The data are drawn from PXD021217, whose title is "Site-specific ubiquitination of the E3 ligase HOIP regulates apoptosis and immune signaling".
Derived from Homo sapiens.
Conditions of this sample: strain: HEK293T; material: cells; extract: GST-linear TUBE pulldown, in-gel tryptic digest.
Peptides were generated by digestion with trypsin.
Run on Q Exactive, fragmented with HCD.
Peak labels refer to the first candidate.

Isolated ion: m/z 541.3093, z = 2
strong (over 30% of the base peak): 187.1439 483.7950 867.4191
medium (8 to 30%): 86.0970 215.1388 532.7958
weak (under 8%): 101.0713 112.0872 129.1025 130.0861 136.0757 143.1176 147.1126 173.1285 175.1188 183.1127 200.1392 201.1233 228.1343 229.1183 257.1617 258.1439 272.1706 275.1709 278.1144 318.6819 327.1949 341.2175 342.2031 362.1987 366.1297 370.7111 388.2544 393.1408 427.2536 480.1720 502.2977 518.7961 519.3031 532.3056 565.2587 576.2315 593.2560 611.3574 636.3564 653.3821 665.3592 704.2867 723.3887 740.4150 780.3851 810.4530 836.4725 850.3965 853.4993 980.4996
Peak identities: 175.1188 y1, 272.1706 y2, 653.3821 y5, 327.1949 y5(2+), 740.4150 y6, 370.7111 y6(2+), 853.4993 y7, 427.2536 y7(2+), 483.7950 y8(2+), 229.1183 b2, 342.2031 b3, 810.4530 b7, 636.3564 y5-NH3, 318.6819 y5-NH3(2+), 723.3887 y6-NH3, 362.1987 y6-NH3(2+), 836.4725 y7-NH3, 665.3592 b6-NH3, 201.1233 a2, 532.3056 precursor-H2O(2+), 532.7958 precursor-NH3(2+), 86.0970 imm(L/I), 101.0713 imm(Q), 112.0872 imm(R-NH3)
Top hit: DLISPRQPR
Confidence: firm
Also possible: n/a
Mods: none; Molecular formula: C46H80N16O14; Precursor mass error: +0.1 ppm; Share of listed intensity explained: 42%; Backbone bonds with an ion: 6 of 8; Taxon: Homo sapiens; Order taken from the database: P5-Q7